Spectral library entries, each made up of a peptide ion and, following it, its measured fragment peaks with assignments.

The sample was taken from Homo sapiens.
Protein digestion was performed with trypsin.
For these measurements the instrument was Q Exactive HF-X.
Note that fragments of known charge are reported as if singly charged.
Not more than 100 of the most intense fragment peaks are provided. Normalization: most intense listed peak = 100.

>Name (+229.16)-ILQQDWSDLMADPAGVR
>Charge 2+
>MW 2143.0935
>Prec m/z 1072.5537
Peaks
(158.092 2) <y1-NH3>
(159.092 1) <W immonium>
(173.150 1)
(175.119 8) <y1>
(176.159 1)
(213.173 5)
(226.118 3) <internal-PAG>
(230.170 18) <tag ion>
(297.192 3)
(314.182 2) <y3-NH3>
(315.259 10) <a1>
(325.187 3) <internal-PAGV>
(331.209 1) <y3>
(343.254 17) <b1>
(428.343 1) <a2>
(439.266 1)
(456.338 11) <b2>
(481.287 2)
(482.271 7) <y5-NH3>
(499.299 100) <y5>
(556.401 1) <a3>
(584.397 8) <b3>
(601.424 1)
(614.325 1) <y6>
(684.463 1) <a4>
(712.456 3) <b4>
(816.402 1) <y8>
(827.483 15) <b5>
(929.487 7) <y9>
(985.566 2) <a6>
(1013.563 2) <b6>
(1064.545 1)
(1100.591 1) <b7>
(1131.549 2) <y11>
(1215.622 8) <b8>
(1317.624 5) <y12>
(1328.706 3) <b9>
(1432.652 2) <y13>
(1459.744 2) <b10>
(1560.709 1) <y14>
(1628.790 1) <b12-NH3>
(1645.809 7) <b12>
(1801.857 2) <y16>
(1986.972 2)
(1989.986 2)
(2144.100 15) <prec>
Probability correct: 0.99